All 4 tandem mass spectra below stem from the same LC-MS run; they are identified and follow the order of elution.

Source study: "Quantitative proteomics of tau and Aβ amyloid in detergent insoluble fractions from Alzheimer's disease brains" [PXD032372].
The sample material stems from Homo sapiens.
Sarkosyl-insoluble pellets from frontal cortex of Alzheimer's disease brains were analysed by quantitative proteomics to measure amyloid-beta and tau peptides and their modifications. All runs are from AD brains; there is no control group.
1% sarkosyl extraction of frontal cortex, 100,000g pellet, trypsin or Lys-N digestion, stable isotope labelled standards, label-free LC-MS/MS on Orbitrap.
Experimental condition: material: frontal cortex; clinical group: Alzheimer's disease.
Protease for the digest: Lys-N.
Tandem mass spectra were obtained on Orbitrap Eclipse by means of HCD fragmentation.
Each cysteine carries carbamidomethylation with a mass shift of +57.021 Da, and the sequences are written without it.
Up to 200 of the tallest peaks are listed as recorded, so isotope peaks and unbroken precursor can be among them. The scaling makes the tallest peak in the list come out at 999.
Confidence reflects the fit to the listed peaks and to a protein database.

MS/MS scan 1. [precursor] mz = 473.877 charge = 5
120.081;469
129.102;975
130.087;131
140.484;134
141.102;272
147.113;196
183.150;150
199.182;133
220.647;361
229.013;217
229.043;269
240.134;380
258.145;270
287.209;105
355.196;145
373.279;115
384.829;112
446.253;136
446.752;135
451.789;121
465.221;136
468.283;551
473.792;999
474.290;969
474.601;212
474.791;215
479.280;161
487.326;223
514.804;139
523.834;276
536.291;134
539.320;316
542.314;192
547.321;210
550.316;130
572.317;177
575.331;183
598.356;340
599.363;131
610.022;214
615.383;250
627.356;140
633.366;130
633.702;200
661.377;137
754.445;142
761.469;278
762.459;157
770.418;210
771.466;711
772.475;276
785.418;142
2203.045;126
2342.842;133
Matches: {"KEPIAASTNRGKDLIGVQNLLK": "90%"}
Share of listed intensity explained: 41%
Protein match: Spectrin alpha chain, non-erythrocytic 1 (SPTAN1, Q13813)
Order not shown by the fragments: K1-E2, A6-K12, D13-I15, G16-V17
Assignments: y1-H2O (129.102), y1-NH3 (130.087), y1 (147.113), b2-H2O (240.134), b2 (258.145), b3 (355.196), y3 (373.279), b4 (468.283), y4 (487.326), b5 (539.320), y5-NH3 (598.356), y5-NH3 13C (599.363), y5 (615.383), b12(2+) (627.356), y18(3+) (633.366), y18(3+) 13C (633.702), y7-NH3 (754.445), y7 (771.466), y7 13C (772.475)

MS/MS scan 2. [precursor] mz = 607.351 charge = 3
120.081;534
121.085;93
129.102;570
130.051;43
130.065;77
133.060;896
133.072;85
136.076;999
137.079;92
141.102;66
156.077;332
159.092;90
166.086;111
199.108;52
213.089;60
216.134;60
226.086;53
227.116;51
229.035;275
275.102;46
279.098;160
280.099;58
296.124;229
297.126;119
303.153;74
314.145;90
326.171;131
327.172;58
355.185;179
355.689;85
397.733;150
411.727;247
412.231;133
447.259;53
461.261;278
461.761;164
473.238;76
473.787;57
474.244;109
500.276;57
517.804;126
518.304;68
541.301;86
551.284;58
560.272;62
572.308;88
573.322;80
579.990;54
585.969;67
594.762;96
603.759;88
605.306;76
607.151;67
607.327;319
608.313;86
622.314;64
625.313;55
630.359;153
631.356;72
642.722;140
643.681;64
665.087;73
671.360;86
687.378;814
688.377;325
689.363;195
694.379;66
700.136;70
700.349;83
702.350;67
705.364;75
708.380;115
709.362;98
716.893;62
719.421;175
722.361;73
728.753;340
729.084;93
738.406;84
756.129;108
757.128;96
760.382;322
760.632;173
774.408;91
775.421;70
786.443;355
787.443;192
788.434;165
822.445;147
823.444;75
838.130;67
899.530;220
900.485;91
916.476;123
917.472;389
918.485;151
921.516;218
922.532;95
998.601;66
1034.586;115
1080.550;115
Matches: {"KSQIHDIVLVGGSTRIP": "90%"}
Share of listed intensity explained: 26%
Protein match: Heat shock cognate 71 kDa protein (HSPA8, P11142)
Order not shown by the fragments: K1-S2, Q3-D6, G12-P17
Assignments: b2-NH3 (199.108), b2 (216.134), b6(2+) (355.185), b6(2+) 13C (355.689), b7(2+) (411.727), b7(2+) 13C (412.231), b8(2+) (461.261), b8(2+) 13C (461.761), b9(2+) (517.804), b9(2+) 13C (518.304), y6 (630.359), y7 (687.378), y7 13C (688.377), b6 (709.362), y8 (786.443), y8 13C (787.443), b7 (822.445), b7 13C (823.444), y9 (899.530), b8 (921.516), y10 (998.601)

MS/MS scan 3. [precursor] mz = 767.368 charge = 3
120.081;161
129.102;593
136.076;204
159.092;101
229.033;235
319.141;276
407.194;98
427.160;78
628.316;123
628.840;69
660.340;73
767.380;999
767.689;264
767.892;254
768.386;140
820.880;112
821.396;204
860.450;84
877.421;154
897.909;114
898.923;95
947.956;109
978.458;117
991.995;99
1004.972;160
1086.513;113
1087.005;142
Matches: {"KYDVGGGERFDSLTDLVEHY": "90%"}
Share of listed intensity explained: 28%
Protein match: Tyrosine-protein phosphatase non-receptor type 11 (PTPN11, Q06124)
Order not shown by the fragments: G5-D15, V17-E18, H19-Y20
Assignments: imm. F (120.081), imm. Y (136.076), y2 (319.141), b3 (407.194), y5 (660.340), b15(2+) (820.880), b16(2+) (877.421), y16(2+) (897.909), y18(2+) (1004.972), y19(2+) (1086.513)

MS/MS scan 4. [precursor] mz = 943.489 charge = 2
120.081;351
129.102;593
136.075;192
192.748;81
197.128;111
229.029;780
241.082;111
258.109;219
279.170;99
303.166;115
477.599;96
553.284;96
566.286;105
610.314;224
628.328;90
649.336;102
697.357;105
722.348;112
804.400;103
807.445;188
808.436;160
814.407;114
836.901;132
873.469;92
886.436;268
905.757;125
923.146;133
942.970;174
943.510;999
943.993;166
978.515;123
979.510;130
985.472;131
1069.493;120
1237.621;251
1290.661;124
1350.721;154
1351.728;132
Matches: {"KM(+15.99)AVTFIGNSTAIQELF": "90%"}
Share of listed intensity explained: 24%
Protein match: Tubulin beta chain (TUBB, P07437)
Order not shown by the fragments: K1-I7, G8-N9, S10-A12, Q14-E15, L16-F17
Assignments: imm. F (120.081), y2 (279.170), b12-H2O(2+) (610.314), b15(2+) (804.400), b7 (807.445), b9 (978.515), b9 13C (979.510), b12 (1237.621), b13 (1350.721), b13 13C (1351.728)